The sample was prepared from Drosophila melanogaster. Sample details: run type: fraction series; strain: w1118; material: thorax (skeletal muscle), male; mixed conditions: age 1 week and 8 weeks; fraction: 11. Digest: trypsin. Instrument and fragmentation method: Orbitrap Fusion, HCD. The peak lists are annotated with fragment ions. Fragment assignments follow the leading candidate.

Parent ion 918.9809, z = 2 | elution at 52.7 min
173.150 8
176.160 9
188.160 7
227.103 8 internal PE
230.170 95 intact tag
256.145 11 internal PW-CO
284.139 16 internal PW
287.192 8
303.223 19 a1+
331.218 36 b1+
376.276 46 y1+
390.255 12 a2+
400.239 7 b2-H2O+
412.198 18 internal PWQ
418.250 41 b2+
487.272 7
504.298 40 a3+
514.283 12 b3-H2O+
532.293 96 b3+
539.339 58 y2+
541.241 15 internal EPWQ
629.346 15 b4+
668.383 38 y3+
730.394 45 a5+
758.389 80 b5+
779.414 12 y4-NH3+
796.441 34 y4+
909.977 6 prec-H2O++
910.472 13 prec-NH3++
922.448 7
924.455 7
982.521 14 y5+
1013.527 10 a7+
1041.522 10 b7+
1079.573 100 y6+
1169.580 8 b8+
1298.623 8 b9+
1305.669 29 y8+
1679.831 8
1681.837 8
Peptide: (tmt)-TSNPEPWQEYK(tmt), 99%
Modifications: a TMT 6/10/11-plex tag on the N-terminus and a TMT 6/10/11-plex tag on K11; Theoretical neutral mass: 1835.9460 Da; Share of listed intensity explained: 93%; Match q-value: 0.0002; From protein: GEO09626p1 (ND-MLRQ, Q8SYJ2); Species: Drosophila melanogaster; Neutral mass: 1835.947 Da; Residues whose order the peaks leave open: none